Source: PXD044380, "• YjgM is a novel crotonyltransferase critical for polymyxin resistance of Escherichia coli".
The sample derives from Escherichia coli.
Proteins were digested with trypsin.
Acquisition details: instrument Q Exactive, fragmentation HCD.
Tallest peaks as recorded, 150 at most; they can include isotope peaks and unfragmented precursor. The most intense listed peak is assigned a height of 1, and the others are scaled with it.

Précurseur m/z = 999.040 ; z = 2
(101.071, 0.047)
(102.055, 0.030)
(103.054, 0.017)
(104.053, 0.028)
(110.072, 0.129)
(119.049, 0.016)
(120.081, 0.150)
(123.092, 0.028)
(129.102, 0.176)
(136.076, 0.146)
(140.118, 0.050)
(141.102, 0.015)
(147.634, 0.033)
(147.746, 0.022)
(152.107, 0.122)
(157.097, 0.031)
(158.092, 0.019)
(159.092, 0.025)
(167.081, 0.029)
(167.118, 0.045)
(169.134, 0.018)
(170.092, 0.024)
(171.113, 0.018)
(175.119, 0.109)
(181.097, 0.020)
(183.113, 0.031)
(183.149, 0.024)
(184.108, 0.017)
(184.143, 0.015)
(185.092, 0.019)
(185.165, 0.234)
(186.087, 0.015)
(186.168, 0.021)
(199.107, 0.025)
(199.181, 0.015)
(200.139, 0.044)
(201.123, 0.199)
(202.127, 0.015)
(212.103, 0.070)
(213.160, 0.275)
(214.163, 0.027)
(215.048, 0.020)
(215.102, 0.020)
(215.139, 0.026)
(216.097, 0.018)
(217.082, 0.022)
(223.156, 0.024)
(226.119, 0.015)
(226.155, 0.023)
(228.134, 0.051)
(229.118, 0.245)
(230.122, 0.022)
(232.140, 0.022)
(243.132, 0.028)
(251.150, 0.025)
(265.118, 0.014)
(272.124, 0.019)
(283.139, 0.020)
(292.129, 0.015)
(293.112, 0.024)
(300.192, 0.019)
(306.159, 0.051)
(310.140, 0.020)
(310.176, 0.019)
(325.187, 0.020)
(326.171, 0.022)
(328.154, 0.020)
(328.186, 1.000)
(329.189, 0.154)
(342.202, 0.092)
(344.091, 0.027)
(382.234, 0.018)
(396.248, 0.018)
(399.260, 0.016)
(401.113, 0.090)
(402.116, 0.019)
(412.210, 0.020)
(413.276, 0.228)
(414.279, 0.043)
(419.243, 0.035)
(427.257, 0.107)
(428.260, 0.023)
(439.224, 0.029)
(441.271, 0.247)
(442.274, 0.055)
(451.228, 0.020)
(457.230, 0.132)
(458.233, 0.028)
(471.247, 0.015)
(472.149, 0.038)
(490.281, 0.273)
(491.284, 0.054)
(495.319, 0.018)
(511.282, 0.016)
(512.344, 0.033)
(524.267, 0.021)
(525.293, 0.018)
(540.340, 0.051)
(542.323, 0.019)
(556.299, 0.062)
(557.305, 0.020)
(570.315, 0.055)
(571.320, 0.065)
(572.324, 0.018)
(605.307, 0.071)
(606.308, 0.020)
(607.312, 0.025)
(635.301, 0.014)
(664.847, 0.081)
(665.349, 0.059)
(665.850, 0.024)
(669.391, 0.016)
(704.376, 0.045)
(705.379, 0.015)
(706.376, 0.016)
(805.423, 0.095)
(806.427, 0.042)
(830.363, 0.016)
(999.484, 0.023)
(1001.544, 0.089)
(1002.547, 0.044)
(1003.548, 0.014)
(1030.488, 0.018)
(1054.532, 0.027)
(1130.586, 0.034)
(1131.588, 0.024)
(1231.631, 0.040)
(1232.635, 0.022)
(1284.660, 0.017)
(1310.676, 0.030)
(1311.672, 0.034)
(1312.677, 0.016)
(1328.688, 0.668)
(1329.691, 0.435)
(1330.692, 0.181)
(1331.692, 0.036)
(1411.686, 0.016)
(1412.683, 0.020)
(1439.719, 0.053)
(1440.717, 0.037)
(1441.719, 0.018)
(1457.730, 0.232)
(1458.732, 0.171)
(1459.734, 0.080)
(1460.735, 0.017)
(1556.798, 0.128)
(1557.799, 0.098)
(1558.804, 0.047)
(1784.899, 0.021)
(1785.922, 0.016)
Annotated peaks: y1 = 175.119 | y2 = 306.159 | y3 = 419.243 | y4 = 490.281 | y5 = 605.307 | y6 = 704.376 | y7 = 805.423 | y8 = 1001.544 | y9 = 1130.586 | y10 = 1231.631 | y11 = 1328.688 | y11++ = 664.847 | y12 = 1457.730 | y13 = 1556.798 | y15 = 1784.899 | b2 = 213.160 | b3 = 328.186 | b4 = 441.271 | b5 = 540.340 | y1-NH3 = 158.092 | y10-H2O++ = 607.312 | y11-H2O = 1310.676 | y11-NH3 = 1311.672 | y12-H2O = 1439.719 | b3-H2O = 310.176 | a2 = 185.165 | a3 = 300.192 | a4 = 413.276 | a5 = 512.344 | int PT-CO = 171.113 | int PT-H2O = 181.097 | int TV-H2O = 183.113 | int PT = 199.107 | int TV = 201.123 | int VD = 215.102 | int DI = 229.118 | int EK[Crotonyl] = 326.171 | int IVE = 342.202 | int VDIV = 427.257 | int DIVE = 457.230 | int PTEK[Crotonyl] = 524.267 | imm. E = 102.055 | imm. M = 104.053 | a2 iso1 = 186.168 | int TV iso1 = 202.127 | b2 iso1 = 214.163 | int DI iso1 = 230.122 | b3 iso1 = 329.189 | a4 iso1 = 414.279 | int VDIV iso1 = 428.260 | b4 iso1 = 442.274 | int DIVE iso1 = 458.233 | y4 iso1 = 491.284 | y5 iso1 = 606.308 | y11++ iso1 = 665.349 | y11++ iso2 = 665.850 | y6 iso1 = 705.379 | y7 iso1 = 806.427 | y8 iso1 = 1002.547 | y8 iso2 = 1003.548 | y9 iso1 = 1131.588 | y10 iso1 = 1232.635 | y11-NH3 iso1 = 1312.677 | y11 iso1 = 1329.691 | y11 iso2 = 1330.692 | y11 iso3 = 1331.692 | y12-H2O iso1 = 1440.717 | y12-H2O iso2 = 1441.719 | y12 iso1 = 1458.732 | y12 iso2 = 1459.734 | y12 iso3 = 1460.735 | y13 iso1 = 1557.799 | y13 iso2 = 1558.804
Suggested sequence: LVDIVEPTEK[Crotonyl]TVDALMR
Confidence in the match: high, 99%
Chemical formula: C88H149N21O29S; Calculated monoisotopic mass: 1996.0551 Da; Backbone bonds with an ion: 15 of 16; Neutral mass: 1996.065 Da